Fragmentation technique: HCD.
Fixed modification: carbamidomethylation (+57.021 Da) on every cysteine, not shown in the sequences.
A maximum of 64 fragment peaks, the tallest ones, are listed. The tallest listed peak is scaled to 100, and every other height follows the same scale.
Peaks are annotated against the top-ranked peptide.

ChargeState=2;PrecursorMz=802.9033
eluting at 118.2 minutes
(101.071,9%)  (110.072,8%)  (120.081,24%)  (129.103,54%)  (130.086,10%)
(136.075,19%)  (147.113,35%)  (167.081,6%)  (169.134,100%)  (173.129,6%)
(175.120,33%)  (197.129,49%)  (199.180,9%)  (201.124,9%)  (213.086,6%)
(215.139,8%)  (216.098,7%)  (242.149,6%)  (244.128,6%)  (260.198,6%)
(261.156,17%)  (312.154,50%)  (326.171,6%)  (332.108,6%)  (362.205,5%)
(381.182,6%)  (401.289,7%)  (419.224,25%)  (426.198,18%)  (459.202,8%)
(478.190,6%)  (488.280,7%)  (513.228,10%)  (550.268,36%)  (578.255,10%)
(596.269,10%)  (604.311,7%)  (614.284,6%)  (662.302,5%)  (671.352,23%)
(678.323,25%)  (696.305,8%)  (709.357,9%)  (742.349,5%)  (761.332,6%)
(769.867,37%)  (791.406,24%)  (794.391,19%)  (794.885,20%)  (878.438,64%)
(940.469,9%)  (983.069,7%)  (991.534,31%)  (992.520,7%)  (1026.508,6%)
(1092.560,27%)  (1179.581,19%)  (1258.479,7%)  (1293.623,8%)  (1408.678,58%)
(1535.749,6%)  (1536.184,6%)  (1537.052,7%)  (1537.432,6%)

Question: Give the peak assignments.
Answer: 169.134 is a2, 878.438 is y8, 1408.678 is y13, 129.103 is y1-H2O, 312.154 is b3, 197.129 is b2, 550.268 is y5, 147.113 is y1, 991.534 is y9, 1092.560 is y10, 678.323 is y6, 419.224 is y4, 791.406 is y7, 1179.581 is y11, 794.391 is precursor-NH3++, 426.198 is b4, 261.156 is y2, 513.228 is b5, 130.086 is y1-NH3, 596.269 is b6-H2O, 201.124 is internal IS, 709.357 is b7-H2O, 101.071 is immonium Q, 1293.623 is y12, 215.139 is internal TI, 216.098 is internal TN, 614.284 is b6, 173.129 is internal IS-CO, 244.128 is y2-NH3, 242.149 is internal LQ, 362.205 is y3

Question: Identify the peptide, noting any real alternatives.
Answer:
* PVDNSTISLQMGTNK	firm

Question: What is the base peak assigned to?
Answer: Assignment for m/z 169.134: a2, i.e. the first 2 residues (PV), charge 1+, minus CO.

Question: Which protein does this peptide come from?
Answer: Calponin-3 (CNN3, Q15417), residues 237 to 251.